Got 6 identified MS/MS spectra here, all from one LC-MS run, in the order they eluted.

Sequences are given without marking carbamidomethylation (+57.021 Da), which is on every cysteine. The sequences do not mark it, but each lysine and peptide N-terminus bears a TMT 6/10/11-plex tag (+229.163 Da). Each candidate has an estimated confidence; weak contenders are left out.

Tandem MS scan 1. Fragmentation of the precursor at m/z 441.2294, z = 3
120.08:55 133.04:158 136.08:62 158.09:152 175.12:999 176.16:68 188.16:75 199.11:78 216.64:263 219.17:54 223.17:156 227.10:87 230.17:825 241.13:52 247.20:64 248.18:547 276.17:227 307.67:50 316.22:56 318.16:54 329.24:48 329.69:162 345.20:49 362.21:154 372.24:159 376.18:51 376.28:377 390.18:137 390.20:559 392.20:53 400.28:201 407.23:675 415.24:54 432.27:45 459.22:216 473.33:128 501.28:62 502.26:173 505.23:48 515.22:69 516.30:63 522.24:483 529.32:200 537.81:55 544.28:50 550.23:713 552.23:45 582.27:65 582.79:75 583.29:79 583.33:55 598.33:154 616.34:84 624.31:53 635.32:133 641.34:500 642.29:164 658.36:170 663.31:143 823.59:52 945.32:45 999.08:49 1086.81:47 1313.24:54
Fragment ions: 175.12: y1, 432.27: y3, 216.64: y3 2+, 658.36: y5, 329.69: y5 2+, 390.20: b1, 550.23: b2, 663.31: b3, 158.09: y1-NH3, 415.24: y3-NH3, 544.28: y4-NH3, 641.34: y5-NH3, 362.21: a1, 522.24: a2, 635.32: a3, 199.11: internal-PE-CO, 227.10: internal-PE, 133.04: imm. C(cam), 230.17: cleaved tag
Plausible peptides:
1. CCIPETRR selected as M+1	highly likely, 95%

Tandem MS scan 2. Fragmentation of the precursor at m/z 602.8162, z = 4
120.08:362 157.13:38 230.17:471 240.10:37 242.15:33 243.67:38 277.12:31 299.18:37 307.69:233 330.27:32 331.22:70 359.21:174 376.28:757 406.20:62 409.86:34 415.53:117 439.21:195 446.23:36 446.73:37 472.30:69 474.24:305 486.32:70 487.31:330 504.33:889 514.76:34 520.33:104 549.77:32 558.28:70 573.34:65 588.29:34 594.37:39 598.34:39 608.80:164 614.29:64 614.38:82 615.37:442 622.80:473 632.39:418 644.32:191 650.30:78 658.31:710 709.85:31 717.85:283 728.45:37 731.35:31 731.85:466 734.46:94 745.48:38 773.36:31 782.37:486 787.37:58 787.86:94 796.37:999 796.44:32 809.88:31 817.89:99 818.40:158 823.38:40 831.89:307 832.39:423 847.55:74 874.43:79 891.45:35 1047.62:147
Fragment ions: 376.28: y1, 504.33: y2, 632.39: y3, 745.48: y4, 359.21: b1, 474.24: b2, 588.29: b4, 891.45: b6, 446.23: b6 2+, 514.76: b7 2+, 558.28: b8 2+, 622.80: b9 2+, 415.53: b9 3+, 658.31: b10 2+, 439.21: b10 3+, 731.85: b11 2+, 796.37: b12 2+, 831.89: b13 2+, 486.32: y2-H2O, 487.31: y2-NH3, 615.37: y3-NH3, 728.45: y4-NH3, 874.43: b6-NH3, 549.77: b8-NH3 2+, 614.29: b9-NH3 2+, 787.37: b12-H2O 2+, 787.86: b12-NH3 2+, 823.38: b13-NH3 2+, 331.22: a1, 242.15: internal-LQ, 277.12: internal-FE, 120.08: imm. F, 230.17: cleaved tag, 446.73: b6 2+ 13C, 832.39: b13 2+ 13C
Plausible peptides:
1. EDGGFRHSEAFEALQQK selected as M+1	almost certain, 99%

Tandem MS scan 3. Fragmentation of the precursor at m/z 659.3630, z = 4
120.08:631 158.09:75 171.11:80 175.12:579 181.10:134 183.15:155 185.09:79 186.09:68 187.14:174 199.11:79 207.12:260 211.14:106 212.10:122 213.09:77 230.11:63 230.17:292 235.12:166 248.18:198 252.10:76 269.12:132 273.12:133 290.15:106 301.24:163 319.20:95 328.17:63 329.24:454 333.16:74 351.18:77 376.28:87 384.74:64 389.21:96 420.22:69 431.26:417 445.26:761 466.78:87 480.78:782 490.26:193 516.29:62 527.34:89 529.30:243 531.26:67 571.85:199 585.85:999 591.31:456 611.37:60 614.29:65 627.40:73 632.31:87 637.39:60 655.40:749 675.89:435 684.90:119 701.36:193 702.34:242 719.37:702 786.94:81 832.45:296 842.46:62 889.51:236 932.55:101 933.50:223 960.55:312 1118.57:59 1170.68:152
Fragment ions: 175.12: y1, 290.15: y2, 389.21: y3, 490.26: y4, 591.31: y5, 719.37: y6, 832.45: y7, 933.50: y8, 1118.57: y10, 329.24: b1, 527.34: b3, 655.40: b4, 889.51: b6, 445.26: b6 2+, 960.55: b7, 480.78: b7 2+, 529.30: b8 2+, 1170.68: b9, 585.85: b9 2+, 684.90: b11 2+, 786.94: b13 2+, 158.09: y1-NH3, 273.12: y2-NH3, 701.36: y6-H2O, 702.34: y6-NH3, 351.18: y6-H2O 2+, 637.39: b4-H2O, 675.89: b11-H2O 2+, 842.46: b14-NH3 2+, 301.24: a1, 627.40: a4, 932.55: a7, 171.11: internal-PT-CO, 181.10: internal-PT-H2O, 183.15: internal-PI-CO, 186.09: internal-GQ, 199.11: internal-PT, 207.12: internal-PH-CO, 211.14: internal-PI, 212.10: internal-TQ-H2O, 230.11: internal-TQ, 235.12: internal-PH, 333.16: internal-FGQ, 516.29: internal-PHAPI, 531.26: internal-PTFGQ, 632.31: internal-PTQPHA, 120.08: imm. F, 230.17: cleaved tag
Plausible peptides:
1. VPTQPHAPIPTFGQTIQTTVDR selected as M+1	almost certain, 99%

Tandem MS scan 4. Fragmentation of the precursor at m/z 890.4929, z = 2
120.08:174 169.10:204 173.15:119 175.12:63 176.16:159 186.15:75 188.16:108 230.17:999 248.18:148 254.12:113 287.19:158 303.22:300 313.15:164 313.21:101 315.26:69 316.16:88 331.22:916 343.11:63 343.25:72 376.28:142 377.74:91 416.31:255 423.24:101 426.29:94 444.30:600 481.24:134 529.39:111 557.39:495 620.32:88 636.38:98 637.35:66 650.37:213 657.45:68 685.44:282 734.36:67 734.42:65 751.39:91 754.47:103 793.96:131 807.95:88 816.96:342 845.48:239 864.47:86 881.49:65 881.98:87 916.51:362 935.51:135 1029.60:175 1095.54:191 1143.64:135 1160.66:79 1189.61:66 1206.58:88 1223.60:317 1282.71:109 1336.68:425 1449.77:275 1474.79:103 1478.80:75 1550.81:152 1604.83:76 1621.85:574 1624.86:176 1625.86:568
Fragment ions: 313.15: y2, 481.24: y4, 637.35: y5, 751.39: y6, 864.47: y7, 935.51: y8, 1095.54: y9, 1223.60: y10, 1336.68: y11, 1449.77: y12, 331.22: b1, 444.30: b2, 557.39: b3, 685.44: b4, 845.48: b5, 916.51: b6, 1029.60: b7, 1143.64: b8, 650.37: b9 2+, 734.42: b11 2+, 807.95: b12 2+, 620.32: y5-NH3, 734.36: y6-NH3, 1206.58: y10-NH3, 426.29: b2-H2O, 1282.71: b9-NH3, 303.22: a1, 416.31: a2, 529.39: a3, 657.45: a4, 881.49: precursor-H2O 2+, 881.98: precursor-NH3 2+, 169.10: internal-PA, 316.16: internal-PAF, 120.08: imm. F, 230.17: cleaved tag
Plausible peptides:
1. TILQCALNRPAFF	almost certain, 99%

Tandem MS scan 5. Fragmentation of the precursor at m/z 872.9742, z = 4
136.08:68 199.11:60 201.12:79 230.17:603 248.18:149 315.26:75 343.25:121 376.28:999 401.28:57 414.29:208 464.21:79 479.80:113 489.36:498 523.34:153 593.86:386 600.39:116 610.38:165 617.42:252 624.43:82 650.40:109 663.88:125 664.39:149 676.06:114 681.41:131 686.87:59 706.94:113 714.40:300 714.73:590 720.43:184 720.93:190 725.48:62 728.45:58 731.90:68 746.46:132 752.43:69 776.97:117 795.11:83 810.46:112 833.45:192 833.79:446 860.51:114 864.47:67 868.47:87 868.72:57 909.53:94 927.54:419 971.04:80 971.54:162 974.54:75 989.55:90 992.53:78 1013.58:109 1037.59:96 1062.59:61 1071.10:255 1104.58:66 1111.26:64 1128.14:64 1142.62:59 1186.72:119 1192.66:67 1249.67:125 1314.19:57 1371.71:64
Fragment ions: 376.28: y1, 489.36: y2, 617.42: y3, 746.46: y4, 860.51: y5, 989.55: y6, 1104.58: y7, 343.25: b1, 479.80: b4 2+, 1186.72: b6, 593.86: b6 2+, 650.40: b7 2+, 706.94: b8 2+, 1013.58: b13 2+, 676.06: b13 3+, 1071.10: b14 2+, 714.40: b14 3+, 795.11: b16 3+, 1249.67: b17 2+, 833.45: b17 3+, 1314.19: b18 2+, 600.39: y3-NH3, 728.45: y4-H2O, 971.54: y6-H2O, 1062.59: b14-NH3 2+, 315.26: a1, 230.17: cleaved tag, 714.73: b14 3+ 13C, 833.79: b17 3+ 13C
Plausible peptides:
1. LKEEIDLLNRDLDDIEDENEQLK selected as M+2	almost certain, 99%

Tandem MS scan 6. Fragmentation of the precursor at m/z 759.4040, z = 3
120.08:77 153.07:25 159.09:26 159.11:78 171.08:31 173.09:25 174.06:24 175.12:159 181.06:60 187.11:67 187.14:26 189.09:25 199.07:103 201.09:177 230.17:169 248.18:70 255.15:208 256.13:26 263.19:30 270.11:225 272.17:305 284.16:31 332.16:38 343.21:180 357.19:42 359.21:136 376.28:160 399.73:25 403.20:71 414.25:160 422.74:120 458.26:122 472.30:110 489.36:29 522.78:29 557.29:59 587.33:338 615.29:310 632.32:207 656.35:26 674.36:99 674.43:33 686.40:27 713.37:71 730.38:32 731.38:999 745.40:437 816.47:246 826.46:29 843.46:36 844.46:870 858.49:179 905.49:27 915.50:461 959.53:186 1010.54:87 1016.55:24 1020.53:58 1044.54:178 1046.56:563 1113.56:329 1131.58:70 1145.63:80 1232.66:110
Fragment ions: 175.12: y1, 272.17: y2, 343.21: y3, 414.25: y4, 632.32: y5, 745.40: y6, 858.49: y7, 959.53: y8, 1046.56: y9, 1145.63: y10, 1232.66: y11, 359.21: b1, 472.30: b2, 587.33: b3, 674.36: b4, 731.38: b5, 844.46: b6, 915.50: b7, 1044.54: b8, 1131.58: b9, 255.15: y2-NH3, 615.29: y5-NH3, 656.35: b4-H2O, 713.37: b5-H2O, 826.46: b6-H2O, 1113.56: b9-H2O, 816.47: a6, 1016.55: a8, 159.11: internal-SV-CO, 171.08: internal-ST-H2O, 173.09: internal-AE-CO, 187.11: internal-SV, 189.09: internal-ST, 201.09: internal-AE, 332.16: internal-IW[+31.9898], 403.20: internal-IW[+31.9898]A, 159.09: imm. W, 230.17: cleaved tag
Plausible peptides:
1. ELDSGLAESVSTLIW[+31.9898]AAPR	highly likely, 90%

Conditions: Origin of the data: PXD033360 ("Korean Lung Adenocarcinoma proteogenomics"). Sample source (organism): Homo sapiens. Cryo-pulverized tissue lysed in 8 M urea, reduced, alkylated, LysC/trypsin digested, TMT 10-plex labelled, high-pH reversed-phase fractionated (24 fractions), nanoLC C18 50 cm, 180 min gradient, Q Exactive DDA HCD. The proteins underwent trypsin digestion. Fragmentation: HCD; instrument: Q Exactive.